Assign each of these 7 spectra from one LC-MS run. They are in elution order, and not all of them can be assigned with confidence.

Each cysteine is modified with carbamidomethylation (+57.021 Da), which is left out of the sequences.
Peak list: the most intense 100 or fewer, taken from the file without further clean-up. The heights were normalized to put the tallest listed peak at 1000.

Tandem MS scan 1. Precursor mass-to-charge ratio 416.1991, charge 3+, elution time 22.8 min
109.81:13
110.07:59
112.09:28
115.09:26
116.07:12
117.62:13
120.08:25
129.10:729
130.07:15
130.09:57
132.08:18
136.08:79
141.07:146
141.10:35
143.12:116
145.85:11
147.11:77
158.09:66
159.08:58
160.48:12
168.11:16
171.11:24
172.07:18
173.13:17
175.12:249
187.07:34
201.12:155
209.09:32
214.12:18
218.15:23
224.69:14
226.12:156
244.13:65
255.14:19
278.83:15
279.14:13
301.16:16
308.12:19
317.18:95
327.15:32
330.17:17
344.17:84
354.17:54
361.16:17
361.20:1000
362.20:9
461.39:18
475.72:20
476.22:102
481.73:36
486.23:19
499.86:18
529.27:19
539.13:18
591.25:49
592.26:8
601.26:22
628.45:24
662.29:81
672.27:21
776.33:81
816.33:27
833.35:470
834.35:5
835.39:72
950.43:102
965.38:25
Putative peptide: VADKGNADDWR (99%)
Matched peaks: imm. R-NH3 112.09 | a2 143.12 | y1-NH3 158.09 | internal AD-CO 159.08 | b2 171.11 | internal GN 172.07 | y1 175.12 | internal AD 187.07 | internal DK 244.13 | y2-NH3 344.17 | y2 361.20 | y2 iso1 362.20 | y3 476.22 | y4 591.25 | y4 iso1 592.26 | y5 662.29 | y6 776.33 | y7-NH3 816.33 | y7 833.35 | y7 iso1 834.35

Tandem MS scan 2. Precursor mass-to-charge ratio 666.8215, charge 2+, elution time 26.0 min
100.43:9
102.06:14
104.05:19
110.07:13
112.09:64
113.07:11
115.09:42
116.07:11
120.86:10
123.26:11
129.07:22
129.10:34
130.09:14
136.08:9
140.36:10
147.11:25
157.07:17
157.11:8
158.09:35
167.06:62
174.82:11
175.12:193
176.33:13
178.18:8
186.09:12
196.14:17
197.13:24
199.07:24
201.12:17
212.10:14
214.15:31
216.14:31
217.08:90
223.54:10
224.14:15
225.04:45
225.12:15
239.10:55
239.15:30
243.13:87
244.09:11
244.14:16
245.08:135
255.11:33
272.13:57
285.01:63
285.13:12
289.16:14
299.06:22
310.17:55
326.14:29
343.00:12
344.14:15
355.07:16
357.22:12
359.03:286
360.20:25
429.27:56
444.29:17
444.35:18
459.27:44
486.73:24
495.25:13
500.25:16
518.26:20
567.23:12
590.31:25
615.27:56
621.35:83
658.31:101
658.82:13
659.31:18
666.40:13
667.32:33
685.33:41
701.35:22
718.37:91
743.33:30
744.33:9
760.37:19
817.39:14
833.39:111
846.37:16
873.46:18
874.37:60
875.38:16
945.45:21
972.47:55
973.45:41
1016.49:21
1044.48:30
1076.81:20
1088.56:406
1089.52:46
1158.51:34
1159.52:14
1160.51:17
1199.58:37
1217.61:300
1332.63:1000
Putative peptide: DEVRDQMVANR (99%)
Matched peaks: imm. E 102.06 | imm. M 104.05 | imm. R-NH3 112.09 | y1-H2O 157.11 | y1-NH3 158.09 | y1 175.12 | internal AN 186.09 | a2 217.08 | internal DQ 244.09 | b2 245.08 | y2-NH3 272.13 | y2 289.16 | b3 344.14 | y3 360.20 | y4 459.27 | y8-NH3^2 486.73 | y8^2 495.25 | b4 500.25 | y5 590.31 | b5 615.27 | precursor-NH3^2 658.31 | y6-NH3 701.35 | y6 718.37 | b6 743.33 | b6 iso1 744.33 | y7 833.39 | a7 846.37 | b7 874.37 | y8-NH3 972.47 | b9 1044.48 | y9 1088.56 | b10 1158.51 | b10 iso1 1159.52 | y10-H2O 1199.58 | y10 1217.61 | precursor 1332.63

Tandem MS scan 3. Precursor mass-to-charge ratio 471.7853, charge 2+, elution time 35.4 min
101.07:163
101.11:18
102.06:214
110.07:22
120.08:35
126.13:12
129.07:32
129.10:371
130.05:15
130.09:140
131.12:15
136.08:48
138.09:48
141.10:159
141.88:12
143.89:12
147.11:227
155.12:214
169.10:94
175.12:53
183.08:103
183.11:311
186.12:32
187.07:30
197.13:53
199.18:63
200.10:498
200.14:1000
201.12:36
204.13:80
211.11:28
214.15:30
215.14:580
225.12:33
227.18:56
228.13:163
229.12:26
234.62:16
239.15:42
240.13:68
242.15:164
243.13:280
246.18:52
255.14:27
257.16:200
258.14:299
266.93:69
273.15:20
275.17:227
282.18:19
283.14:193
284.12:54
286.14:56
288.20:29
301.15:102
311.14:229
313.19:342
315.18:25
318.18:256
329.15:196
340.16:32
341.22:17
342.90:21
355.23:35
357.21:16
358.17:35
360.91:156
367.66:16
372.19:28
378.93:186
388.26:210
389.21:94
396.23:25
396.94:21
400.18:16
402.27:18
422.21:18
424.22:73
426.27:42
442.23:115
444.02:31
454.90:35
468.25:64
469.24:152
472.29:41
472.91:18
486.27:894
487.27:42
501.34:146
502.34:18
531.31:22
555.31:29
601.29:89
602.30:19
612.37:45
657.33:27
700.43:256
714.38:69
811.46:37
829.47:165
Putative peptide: IEAQLLQK (99%)
Matched peaks: imm. Q 101.07 | imm. K 101.11 | imm. E 102.06 | y1-H2O 129.10 | y1-NH3 130.09 | y1 147.11 | a2 215.14 | b2-H2O 225.12 | b2 243.13 | y2-H2O 257.16 | y2-NH3 258.14 | y2 275.17 | internal EAQ-H2O 311.14 | internal AQL 313.19 | internal EAQ 329.15 | internal QLL 355.23 | y3 388.26 | b4-H2O 424.22 | internal AQLL 426.27 | b4 442.23 | y4 501.34 | b5 555.31 | y5-NH3 612.37 | y6 700.43 | y7-H2O 811.46 | y7 829.47
Probable co-eluting peptide: NLLDPANGK [z=2] - y2 204.13 | b2 228.13 | y3 318.18 | b3 341.22 | y4 389.21 | y5 486.27 | y6 601.29 | y7 714.38

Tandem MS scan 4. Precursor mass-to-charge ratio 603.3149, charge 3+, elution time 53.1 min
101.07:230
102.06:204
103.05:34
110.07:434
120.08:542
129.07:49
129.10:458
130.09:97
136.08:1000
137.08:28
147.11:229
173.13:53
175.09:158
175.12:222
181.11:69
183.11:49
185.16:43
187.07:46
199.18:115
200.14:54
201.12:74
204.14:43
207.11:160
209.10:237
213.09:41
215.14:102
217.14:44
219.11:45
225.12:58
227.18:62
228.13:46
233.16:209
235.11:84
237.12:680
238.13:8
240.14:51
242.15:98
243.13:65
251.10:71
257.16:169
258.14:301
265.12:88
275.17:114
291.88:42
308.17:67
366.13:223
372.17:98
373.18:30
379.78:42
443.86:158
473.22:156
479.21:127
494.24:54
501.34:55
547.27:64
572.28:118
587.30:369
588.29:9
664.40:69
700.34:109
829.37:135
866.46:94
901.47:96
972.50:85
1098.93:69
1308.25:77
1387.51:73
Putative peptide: TYAHVQELSDYLIQK (99%)
Matched peaks: imm. Q 101.07 | imm. E 102.06 | imm. H 110.07 | y1-H2O 129.10 | y1-NH3 130.09 | imm. Y 136.08 | imm. Y iso1 137.08 | y1 147.11 | a2 237.12 | a2 iso1 238.13 | y2-H2O 257.16 | y2-NH3 258.14 | b2 265.12 | y2 275.17 | internal AHV 308.17 | internal SDY 366.13 | internal YAH 372.17 | b4 473.22 | internal LSDY 479.21 | y4 501.34 | b5 572.28 | y5 664.40 | b6 700.34 | b7 829.37 | y7 866.46

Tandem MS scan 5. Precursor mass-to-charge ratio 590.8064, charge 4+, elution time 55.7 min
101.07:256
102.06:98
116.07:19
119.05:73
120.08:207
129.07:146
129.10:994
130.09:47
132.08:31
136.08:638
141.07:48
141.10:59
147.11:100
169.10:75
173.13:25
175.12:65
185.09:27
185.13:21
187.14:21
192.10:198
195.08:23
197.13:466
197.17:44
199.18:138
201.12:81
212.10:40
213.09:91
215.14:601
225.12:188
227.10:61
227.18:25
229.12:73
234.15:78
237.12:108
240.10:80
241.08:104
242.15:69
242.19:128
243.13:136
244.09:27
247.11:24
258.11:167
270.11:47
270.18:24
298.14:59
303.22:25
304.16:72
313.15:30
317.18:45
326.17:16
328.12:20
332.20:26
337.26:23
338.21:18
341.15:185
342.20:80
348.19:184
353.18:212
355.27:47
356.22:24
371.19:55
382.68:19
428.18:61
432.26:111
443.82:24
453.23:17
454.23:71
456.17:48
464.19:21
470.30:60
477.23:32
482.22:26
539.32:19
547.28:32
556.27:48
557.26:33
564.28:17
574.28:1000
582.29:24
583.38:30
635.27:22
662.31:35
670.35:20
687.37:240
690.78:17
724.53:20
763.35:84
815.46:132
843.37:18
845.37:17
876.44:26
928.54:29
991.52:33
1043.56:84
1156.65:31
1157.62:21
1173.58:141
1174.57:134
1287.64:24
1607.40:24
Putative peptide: YTDPDGAILKIPAEITDDERK (90%)
Matched peaks: imm. E 102.06 | y1-H2O 129.10 | y1-NH3 130.09 | imm. Y 136.08 | y1 147.11 | a2 237.12 | b2-H2O 247.11 | y2 303.22 | y3 432.26 | y4 547.28 | y5 662.31 | y6 763.35 | y7 876.44 | y10 1173.58

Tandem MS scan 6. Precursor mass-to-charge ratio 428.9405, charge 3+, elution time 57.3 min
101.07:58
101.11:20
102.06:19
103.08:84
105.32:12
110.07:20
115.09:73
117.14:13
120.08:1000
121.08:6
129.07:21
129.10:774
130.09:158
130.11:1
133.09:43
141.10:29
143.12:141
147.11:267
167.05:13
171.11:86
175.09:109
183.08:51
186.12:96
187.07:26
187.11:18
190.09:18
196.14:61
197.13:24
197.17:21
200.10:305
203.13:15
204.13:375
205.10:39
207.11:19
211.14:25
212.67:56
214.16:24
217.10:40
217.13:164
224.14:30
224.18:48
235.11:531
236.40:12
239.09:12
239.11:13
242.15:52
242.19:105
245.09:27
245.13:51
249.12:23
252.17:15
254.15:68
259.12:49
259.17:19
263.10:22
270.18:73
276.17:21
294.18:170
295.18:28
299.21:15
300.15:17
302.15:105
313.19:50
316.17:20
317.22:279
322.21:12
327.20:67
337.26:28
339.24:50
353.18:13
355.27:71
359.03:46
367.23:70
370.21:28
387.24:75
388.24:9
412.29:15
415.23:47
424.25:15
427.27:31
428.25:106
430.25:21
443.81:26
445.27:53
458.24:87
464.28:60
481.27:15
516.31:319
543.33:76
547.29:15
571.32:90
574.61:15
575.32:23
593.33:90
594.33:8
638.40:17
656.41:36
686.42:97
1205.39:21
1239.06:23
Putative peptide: LKIPFGIAQIGK (99%)
Matched peaks: imm. Q 101.07 | imm. K 101.11 | imm. F 120.08 | imm. F iso1 121.08 | y1-H2O 129.10 | y1-NH3 130.09 | y1-H2O iso1 130.11 | y1 147.11 | y2-H2O 186.12 | y2-NH3 187.11 | y2 204.13 | b2-H2O 224.18 | internal GIA 242.15 | b2 242.19 | y3-H2O 299.21 | internal PFG 302.15 | internal IAQ 313.19 | y3 317.22 | b3-H2O 337.26 | internal KIP 339.24 | b3 355.27 | internal GIAQ 370.21 | internal IPFG 415.23 | y4-H2O 427.27 | y4 445.27 | y5 516.31 | b6-H2O 638.40 | b6 656.41 | y7 686.42

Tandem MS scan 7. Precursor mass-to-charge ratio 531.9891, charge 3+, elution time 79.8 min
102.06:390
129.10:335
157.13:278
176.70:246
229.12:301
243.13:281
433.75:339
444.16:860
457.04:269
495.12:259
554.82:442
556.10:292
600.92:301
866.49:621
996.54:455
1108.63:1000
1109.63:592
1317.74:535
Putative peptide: IPKDALVEIEVIALA (55%) / none of these (45%)
Matched peaks: imm. E 102.06 | b8^2 433.75 | b10^2 554.82 | b8 866.49 | b10 1108.63 | b10 iso1 1109.63

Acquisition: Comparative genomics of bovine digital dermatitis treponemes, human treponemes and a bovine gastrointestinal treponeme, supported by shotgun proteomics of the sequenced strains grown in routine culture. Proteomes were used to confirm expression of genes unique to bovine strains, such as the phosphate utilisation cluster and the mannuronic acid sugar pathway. Digestion of the proteins employed trypsin. Tandem mass spectra were obtained on Q Exactive.